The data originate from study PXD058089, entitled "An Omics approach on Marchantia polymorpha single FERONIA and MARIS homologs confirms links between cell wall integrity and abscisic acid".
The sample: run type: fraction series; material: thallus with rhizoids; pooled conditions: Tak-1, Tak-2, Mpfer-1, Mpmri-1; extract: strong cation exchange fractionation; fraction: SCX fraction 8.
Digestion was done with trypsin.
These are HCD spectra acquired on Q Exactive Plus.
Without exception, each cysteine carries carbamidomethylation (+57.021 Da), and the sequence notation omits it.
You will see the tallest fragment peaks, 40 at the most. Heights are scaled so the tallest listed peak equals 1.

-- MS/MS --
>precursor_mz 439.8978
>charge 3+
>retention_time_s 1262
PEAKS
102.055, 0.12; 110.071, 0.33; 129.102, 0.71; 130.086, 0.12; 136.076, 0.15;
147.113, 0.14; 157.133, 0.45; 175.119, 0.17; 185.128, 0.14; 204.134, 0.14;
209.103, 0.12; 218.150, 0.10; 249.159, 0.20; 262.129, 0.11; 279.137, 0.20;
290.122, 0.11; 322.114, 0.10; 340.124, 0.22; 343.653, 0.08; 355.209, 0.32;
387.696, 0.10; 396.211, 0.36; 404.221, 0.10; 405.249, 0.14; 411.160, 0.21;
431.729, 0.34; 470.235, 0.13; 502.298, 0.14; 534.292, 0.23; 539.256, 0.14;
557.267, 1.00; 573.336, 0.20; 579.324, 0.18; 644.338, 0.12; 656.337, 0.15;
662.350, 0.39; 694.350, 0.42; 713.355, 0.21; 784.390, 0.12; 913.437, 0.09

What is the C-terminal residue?
Lysine, K.

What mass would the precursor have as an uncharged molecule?
1316.672 Da = 3 × (m/z − 1.00728).

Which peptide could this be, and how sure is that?
KYIEAGVSDHAK, probability 99%

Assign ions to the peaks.
y5 at 557.27 | y1-18 at 129.10 | b6 at 662.35 | H immonium at 110.07 | y3 at 355.21 | b4 at 534.29 | int SDH at 340.12 | int SDHA at 411.16 | y7 at 713.36 | y5^2 at 279.14 | y6 at 656.34 | Y immonium at 136.08 | y5-18 at 539.26 | y1 at 147.11 | b3 at 405.25 | y4 at 470.24 | y8 at 784.39 | int HA at 209.10 | E immonium at 102.06 | y1-17 at 130.09 | b6-18 at 644.34 | y2 at 218.15 | int SDH-18 at 322.11 | y9 at 913.44

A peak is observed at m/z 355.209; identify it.
m/z 355.209, ion y3, the last 3 residues (HAK), charge 1+.

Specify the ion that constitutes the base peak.
Peak at m/z 557.267, assigned y5: the last 5 residues (SDHAK), charge 1+.

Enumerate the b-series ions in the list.
b3, b4 and b6.